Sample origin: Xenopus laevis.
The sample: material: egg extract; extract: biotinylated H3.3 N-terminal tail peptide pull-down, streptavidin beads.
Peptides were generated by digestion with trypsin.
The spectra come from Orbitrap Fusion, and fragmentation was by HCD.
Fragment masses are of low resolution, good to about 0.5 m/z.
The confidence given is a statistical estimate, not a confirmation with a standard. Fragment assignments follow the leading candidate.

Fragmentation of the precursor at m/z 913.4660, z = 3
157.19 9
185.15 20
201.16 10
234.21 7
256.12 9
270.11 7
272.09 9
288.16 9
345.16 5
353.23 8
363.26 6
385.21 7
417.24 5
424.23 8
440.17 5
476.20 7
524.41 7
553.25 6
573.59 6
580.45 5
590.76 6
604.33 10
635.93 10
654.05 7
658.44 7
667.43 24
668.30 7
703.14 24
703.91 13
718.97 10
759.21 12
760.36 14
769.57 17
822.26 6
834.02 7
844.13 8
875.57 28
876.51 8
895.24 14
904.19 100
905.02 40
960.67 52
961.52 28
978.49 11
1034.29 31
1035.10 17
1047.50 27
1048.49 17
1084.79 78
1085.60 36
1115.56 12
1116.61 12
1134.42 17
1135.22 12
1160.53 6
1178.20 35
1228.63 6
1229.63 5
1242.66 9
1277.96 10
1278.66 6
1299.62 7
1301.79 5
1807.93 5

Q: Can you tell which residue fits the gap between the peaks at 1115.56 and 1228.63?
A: Here the gap is 113.07, a match for leucine or isoleucine (L/I) with its residue mass of 113.08.

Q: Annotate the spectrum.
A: 157.19 (a2) | 185.15 (b2) | 234.21 (y2) | 256.12 (b3) | 345.16 (y3-H2O) | 363.26 (y3) | 385.21 (b4) | 476.20 (y4) | 553.25 (b6-H2O) | 604.33 (y5) | 718.97 (y13++) | 760.36 (y14-H2O++) | 769.57 (y14++) | 875.57 (y16++) | 895.24 (y17-H2O++) | 904.19 (y17++) | 960.67 (y18++) | 978.49 (y9) | 1034.29 (y19++) | 1084.79 (y20++) | 1115.56 (y10) | 1134.42 (y21++) | 1228.63 (y11) | 1229.63 (y11 M+1) | 1277.96 (y24++) | 1299.62 (y12)

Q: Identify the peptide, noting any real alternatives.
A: LAAESVTFIGPDTHAIHAMGDKIESK - 0.99